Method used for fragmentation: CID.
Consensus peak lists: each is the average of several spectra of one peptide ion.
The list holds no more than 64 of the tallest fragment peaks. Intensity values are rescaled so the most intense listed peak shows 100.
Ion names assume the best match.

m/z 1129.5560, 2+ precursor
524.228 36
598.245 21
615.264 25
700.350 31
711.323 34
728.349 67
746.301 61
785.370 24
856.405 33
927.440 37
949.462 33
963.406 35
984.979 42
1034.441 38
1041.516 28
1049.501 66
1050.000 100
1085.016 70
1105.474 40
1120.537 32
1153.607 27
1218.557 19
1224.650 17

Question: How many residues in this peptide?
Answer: It has 24 residues.

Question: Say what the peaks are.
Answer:
y5+: 524.23
y9+: 963.41
y10+ +A: 1034.44
y11+ +A: 1105.47
y12+ +L: 1218.56
b7+: 615.26
b8+ +I: 728.35
b9+ +G: 785.37
b10+ +A: 856.41
b11+ +A: 927.44
b13+ +LL: 1153.61
b14+ +A: 1224.65
b20++: 949.46
b21++ +A: 984.98
b22++ +E: 1049.50
b23++ +A: 1085.02
b7-NH3+: 598.25
b8-NH3+: 711.32
a8+: 700.35
precursor-H2O++: 1120.54
b22++ iso1: 1050.00

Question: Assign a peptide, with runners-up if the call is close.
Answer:
#1 LANDGSGIGAALLAASHSQYAEAA: 99%

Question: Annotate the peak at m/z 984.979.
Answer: Peak m/z 984.979 -> b21++: the first 21 residues (LANDGSGIGAALLAASHSQYA), charge 2+.

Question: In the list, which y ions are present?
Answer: y5, y9, y10, y11 and y12.